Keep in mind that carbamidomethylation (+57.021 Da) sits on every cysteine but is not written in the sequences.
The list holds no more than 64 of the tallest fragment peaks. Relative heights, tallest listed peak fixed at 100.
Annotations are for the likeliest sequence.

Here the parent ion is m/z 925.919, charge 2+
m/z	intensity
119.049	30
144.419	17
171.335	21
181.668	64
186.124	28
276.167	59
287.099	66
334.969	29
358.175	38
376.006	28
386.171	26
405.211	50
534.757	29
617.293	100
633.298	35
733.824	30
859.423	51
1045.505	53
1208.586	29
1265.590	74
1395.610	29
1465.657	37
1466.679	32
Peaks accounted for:
ion	m/z
y_2+ +TR	276.167
y_3+ +E	405.211
y_5+ +PD	617.293
y_7+ +NK	859.423
y_8+ +W	1045.505
y_9+ +Y	1208.586
y_10+ +G	1265.590
y_10++	633.298
y_12+ +AE	1465.657
b_3+ +GDN	287.099
b_4+ +V	386.171
a_4+	358.175
Rank 1: GDNVAEGYWNKPDETR
Match probability: 0.99
Modified residues: none
Elemental formula: C79H115N23O29
Calculated mass: 1849.8231 Da
Matched intensity: 65%
Cleavages seen: 9 of 15
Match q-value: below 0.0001
Source protein: Putative fatty-acid--CoA ligase FadD21 (fadD21, P9WQ49)
Position in protein: 406-421
Species: Mycobacterium tuberculosis
Stretches of unproven order: G1-N3, A5-E6, N10-K11, P12-D13, T15-R16

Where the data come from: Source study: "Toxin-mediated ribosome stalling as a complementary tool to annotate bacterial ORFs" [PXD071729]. This sample is of Mycobacterium tuberculosis H37Rv origin. Peptides were produced with trypsin as the protease. The instrument was Orbitrap Eclipse.